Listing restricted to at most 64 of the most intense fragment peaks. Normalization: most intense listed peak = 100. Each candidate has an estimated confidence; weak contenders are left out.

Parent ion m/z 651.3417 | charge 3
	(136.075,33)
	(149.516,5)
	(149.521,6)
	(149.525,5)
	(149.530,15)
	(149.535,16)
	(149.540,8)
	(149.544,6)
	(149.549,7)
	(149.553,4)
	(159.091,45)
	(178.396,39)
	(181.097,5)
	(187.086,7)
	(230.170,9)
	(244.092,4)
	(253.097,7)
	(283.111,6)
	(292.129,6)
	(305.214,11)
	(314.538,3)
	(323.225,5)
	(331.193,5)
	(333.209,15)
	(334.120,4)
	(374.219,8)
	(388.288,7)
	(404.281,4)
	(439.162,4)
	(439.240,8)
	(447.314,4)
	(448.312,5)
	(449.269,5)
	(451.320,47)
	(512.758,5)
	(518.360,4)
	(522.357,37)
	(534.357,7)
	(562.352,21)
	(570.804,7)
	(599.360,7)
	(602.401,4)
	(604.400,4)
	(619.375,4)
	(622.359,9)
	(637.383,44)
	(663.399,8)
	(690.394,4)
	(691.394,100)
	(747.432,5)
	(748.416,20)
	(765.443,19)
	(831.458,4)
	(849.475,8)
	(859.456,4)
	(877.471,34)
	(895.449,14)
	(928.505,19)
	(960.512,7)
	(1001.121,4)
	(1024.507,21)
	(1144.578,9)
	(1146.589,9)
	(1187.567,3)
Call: (+304.21)-SGLEWM(+15.99)YQDAK(+304.21)
Match probability: 99%
Modified residues: a TMTpro tag on the N-terminus, oxidation on M6 and a TMTpro tag on K11; Precursor mass error: +1.3 ppm; Intensity explained: 65%; Bonds covered: 9 of 10; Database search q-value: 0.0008; Source protein: Pre-mRNA-splicing factor CWC25 (CWC25, P53854); Protein positions: 74-84; Taxon: Saccharomyces cerevisiae; Stretches of unproven order: S1-G2
Fragment ions:
	(136.075,33) = imm Y
	(149.516,5) = ?
	(149.521,6) = ?
	(149.525,5) = ?
	(149.530,15) = ?
	(149.535,16) = ?
	(149.540,8) = ?
	(149.544,6) = ?
	(149.549,7) = ?
	(149.553,4) = ?
	(159.091,45) = imm W
	(178.396,39) = ?
	(181.097,5) = ?
	(187.086,7) = ?
	(230.170,9) = ?
	(244.092,4) = internal QD
	(253.097,7) = ?
	(283.111,6) = ?
	(292.129,6) = internal YQ
	(305.214,11) = tag ion
	(314.538,3) = ?
	(323.225,5) = ?
	(331.193,5) = ?
	(333.209,15) = ?
	(334.120,4) = internal WM(+15.99)
	(374.219,8) = y4-H2O^2
	(388.288,7) = ?
	(404.281,4) = ?
	(439.162,4) = internal M(+15.99)YQ
	(439.240,8) = ?
	(447.314,4) = ?
	(448.312,5) = ?
	(449.269,5) = b2
	(451.320,47) = y1
	(512.758,5) = ?
	(518.360,4) = ?
	(522.357,37) = y2
	(534.357,7) = a3
	(562.352,21) = b3
	(570.804,7) = ?
	(599.360,7) = ?
	(602.401,4) = ?
	(604.400,4) = ?
	(619.375,4) = y3-H2O
	(622.359,9) = ?
	(637.383,44) = y3
	(663.399,8) = a4
	(690.394,4) = ?
	(691.394,100) = b4
	(747.432,5) = y4-H2O
	(748.416,20) = y4-NH3
	(765.443,19) = y4
	(831.458,4) = ?
	(849.475,8) = a5
	(859.456,4) = b5-H2O
	(877.471,34) = b5
	(895.449,14) = ?
	(928.505,19) = y5
	(960.512,7) = b6-CH4SO
	(1001.121,4) = ?
	(1024.507,21) = b6
	(1144.578,9) = ?
	(1146.589,9) = ?
	(1187.567,3) = b7

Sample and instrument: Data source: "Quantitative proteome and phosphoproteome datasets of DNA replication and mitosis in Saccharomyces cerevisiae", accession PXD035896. Sample from Saccharomyces cerevisiae. Recorded for this sample: strain: W303; material: cells; genotype: wild type; medium: YEPD (yeast extract, peptone, glucose); method: TMT isobaric labelling. The proteins were cleaved with trypsin. Peptide fragmentation: HCD.